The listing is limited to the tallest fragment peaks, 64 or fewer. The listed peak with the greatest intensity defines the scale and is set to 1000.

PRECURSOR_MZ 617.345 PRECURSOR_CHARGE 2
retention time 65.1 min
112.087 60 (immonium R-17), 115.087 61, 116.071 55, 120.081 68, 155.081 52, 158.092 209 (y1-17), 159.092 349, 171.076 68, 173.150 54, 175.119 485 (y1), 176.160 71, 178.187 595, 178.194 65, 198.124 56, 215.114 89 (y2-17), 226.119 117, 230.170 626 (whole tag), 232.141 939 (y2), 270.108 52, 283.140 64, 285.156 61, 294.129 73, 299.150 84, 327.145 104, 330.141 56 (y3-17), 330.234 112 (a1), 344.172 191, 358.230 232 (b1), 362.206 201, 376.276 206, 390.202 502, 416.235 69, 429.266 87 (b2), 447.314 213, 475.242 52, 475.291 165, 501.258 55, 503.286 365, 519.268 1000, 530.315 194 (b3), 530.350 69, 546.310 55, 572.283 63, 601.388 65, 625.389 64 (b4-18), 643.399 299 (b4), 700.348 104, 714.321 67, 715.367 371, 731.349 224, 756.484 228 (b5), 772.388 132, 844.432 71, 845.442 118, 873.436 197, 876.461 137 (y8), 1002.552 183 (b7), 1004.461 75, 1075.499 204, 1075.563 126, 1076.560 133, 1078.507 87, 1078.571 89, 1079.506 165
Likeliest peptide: (+229.16)-QATLLMDGR, 99%
Modified residues: a TMT 6/10/11-plex tag on the N-terminus | Matched intensity: 35% | Cleavages seen: 7 of 8 | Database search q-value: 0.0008 | Protein: Plexin domain-containing protein 2 (PLXDC2, Q6UX71) | Location: 246-254 | Species: Homo sapiens | Cleavage: one end was not made by the enzyme

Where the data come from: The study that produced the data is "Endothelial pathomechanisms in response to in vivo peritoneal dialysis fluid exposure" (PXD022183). Sample source (organism): Homo sapiens. The peptides come from proteins digested with trypsin. Data were collected with HCD fragmentation on Q Exactive.